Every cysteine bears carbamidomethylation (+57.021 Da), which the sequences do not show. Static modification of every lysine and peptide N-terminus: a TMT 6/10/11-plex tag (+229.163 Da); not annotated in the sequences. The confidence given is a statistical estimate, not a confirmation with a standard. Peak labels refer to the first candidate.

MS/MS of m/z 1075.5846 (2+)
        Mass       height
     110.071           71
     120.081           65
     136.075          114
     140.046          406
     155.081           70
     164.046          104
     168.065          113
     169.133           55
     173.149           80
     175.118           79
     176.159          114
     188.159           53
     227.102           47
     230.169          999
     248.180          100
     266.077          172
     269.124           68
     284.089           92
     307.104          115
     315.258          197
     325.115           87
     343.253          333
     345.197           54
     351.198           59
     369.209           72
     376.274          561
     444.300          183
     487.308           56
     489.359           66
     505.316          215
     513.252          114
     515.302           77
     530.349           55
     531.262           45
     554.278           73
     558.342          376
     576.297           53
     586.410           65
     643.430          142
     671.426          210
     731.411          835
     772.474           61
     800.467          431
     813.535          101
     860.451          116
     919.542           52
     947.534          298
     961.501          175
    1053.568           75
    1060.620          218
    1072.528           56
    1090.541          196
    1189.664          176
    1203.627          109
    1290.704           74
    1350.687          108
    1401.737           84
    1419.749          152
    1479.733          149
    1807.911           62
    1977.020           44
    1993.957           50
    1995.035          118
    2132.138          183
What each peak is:
| m/z | ion |
|---|---|
| 376.274 | y1 +K |
| 505.316 | y2 +E |
| 731.411 | y4 +PE |
| 860.451 | y5 +E |
| 961.501 | y6 +T |
| 1090.541 | y7 +E |
| 1203.627 | y8 +I |
| 1350.687 | y9 +F |
| 1479.733 | y10 +E |
| 1807.911 | y13 +TNI |
| 343.253 | b1 +L |
| 444.300 | b2 +T |
| 558.342 | b3 +N |
| 671.426 | b4 +I |
| 800.467 | b5 +E |
| 947.534 | b6 +F |
| 1060.620 | b7 +I |
| 1189.664 | b8 +E |
| 1290.704 | b9 +T |
| 1419.749 | b10 +E |
| 487.308 | y2-18 |
| 1072.528 | y7-18 |
| 1401.737 | b10-18 |
| 315.258 | a1 |
| 530.349 | a3 |
| 643.430 | a4 |
| 772.474 | a5 |
| 919.542 | a6 |
| 227.102 | int EP |
| 120.081 | immonium F |
| 230.169 | cleaved tag |
What it could be:
- LTNIEFIETEPEEK: very high, 99%
Modified residues: only the fixed ones | Chemical formula: C91[13C]8H158N18[15N]2O32 | Precursor error: -0.6 ppm | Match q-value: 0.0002 | Observed mass: 2149.155 Da | Order not fixed by the main ion series: P11-E12

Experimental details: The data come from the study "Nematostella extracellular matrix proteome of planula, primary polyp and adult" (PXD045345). The sample analysed here came from Nematostella vectensis. The sample: material: decellularized mesoglea (extracellular matrix). The peptides come from proteins digested with trypsin. The spectra were recorded on Q Exactive.